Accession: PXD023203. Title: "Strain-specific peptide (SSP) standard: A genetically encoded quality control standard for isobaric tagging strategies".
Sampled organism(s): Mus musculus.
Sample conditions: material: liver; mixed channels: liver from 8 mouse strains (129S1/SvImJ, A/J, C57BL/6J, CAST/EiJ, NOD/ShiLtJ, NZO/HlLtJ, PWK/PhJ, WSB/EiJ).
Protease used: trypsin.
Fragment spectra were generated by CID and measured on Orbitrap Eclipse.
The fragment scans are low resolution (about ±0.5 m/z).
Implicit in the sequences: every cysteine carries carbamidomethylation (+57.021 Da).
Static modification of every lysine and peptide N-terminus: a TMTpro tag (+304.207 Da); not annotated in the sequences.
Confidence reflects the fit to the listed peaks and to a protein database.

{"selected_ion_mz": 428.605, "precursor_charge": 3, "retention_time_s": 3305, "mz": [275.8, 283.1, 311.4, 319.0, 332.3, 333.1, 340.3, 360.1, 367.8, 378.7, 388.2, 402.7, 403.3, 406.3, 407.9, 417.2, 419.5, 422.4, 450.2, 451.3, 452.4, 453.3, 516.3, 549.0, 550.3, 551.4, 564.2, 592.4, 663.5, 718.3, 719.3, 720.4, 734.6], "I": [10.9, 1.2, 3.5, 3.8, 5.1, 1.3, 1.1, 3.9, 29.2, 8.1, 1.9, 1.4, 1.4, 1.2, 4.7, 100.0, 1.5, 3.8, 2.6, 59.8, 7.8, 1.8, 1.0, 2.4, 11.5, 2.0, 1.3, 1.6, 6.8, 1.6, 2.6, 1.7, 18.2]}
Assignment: VGMAAVK
Est. probability: 0.98
Runners-up: nothing close
PTMs: only the fixed ones; Matched intensity: 83%; Bond coverage: 3 of 6; From protein: Long-chain fatty acid transport protein 5 (Slc27a5, Q4LDG0); Location: 593-599
Fragment matches:
y2(2+)	275.8
y3(2+)	311.4
b4(2+)	332.3
b5(2+)	367.8
b6(2+)	417.2
y1	451.3
y1 isotope	452.4
y2	550.3
y2 isotope	551.4
b4	663.5
b5	734.6